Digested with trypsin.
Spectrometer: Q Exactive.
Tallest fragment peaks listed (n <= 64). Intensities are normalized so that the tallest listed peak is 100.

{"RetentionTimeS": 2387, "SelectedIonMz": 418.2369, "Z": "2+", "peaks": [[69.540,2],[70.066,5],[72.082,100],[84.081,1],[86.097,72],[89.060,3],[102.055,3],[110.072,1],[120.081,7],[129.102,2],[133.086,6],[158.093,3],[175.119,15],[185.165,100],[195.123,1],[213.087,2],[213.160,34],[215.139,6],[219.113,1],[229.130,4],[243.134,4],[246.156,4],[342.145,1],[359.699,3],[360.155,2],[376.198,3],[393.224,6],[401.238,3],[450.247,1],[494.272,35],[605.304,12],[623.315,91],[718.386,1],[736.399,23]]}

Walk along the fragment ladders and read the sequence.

The precursor m/z of 418.2369 at charge 2+ translates to a neutral mass of 834.459 Da.

Take water plus a proton (19.018) as the start and read the y series from the C-terminus:
y1 175.119: +156.101 = R
y2 246.156: +71.037 = A
y3 393.224: +147.068 = F
y4 494.272: +101.048 = T
y5 623.315: +129.043 = E
y6 736.399: +113.084 = L/I
Delta mass, final y ion to intact peptide (MH+): 99.07 = V

Sequence matched: VLETFAR (theoretical mass 834.460 Da). Caveat: nothing in these steps tells L from I.

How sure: 99%
Interpreted peaks:
* 72.082 = imm V
* 86.097 = imm L/I
* 102.055 = imm E
* 120.081 = imm F
* 158.093 = y1-NH3
* 175.119 = y1
* 185.165 = a2
* 213.160 = b2
* 215.139 = internal LE-CO
* 219.113 = internal FA
* 229.130 = y2-NH3
* 243.134 = internal LE
* 246.156 = y2
* 359.699 = y6-H2O²⁺
* 376.198 = y3-NH3
* 393.224 = y3
* 494.272 = y4
* 605.304 = y5-H2O
* 623.315 = y5
* 718.386 = y6-H2O
* 736.399 = y6